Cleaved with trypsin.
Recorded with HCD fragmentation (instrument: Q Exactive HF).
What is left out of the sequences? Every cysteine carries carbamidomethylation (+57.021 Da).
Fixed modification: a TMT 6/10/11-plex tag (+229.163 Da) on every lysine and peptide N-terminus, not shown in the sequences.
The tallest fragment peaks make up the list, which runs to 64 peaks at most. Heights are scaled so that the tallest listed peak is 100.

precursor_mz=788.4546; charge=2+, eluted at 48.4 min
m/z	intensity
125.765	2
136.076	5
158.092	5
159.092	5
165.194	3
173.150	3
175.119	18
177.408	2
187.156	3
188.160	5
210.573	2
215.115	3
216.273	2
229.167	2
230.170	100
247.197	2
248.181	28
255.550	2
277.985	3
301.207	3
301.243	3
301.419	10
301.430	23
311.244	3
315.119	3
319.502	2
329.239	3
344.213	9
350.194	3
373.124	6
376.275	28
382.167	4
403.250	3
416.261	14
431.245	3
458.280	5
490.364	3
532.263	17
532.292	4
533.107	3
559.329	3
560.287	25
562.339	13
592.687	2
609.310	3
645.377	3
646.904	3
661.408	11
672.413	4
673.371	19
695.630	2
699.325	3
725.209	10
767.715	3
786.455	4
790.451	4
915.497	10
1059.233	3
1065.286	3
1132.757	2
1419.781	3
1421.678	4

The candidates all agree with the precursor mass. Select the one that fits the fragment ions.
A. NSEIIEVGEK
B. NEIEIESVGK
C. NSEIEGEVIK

Select A (NSEIIEVGEK). Matched b and y fragment ions: 10 for A, 2 for B and 5 for C.

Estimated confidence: high
Identified fragments: 376.275 = y1, 562.339 = y3, 661.408 = y4, 790.451 = y5, 344.213 = b1, 431.245 = b2, 560.287 = b3, 673.371 = b4, 786.455 = b5, 915.497 = b6, 403.250 = a2, 532.292 = a3, 645.377 = a4, 230.170 = cleaved tag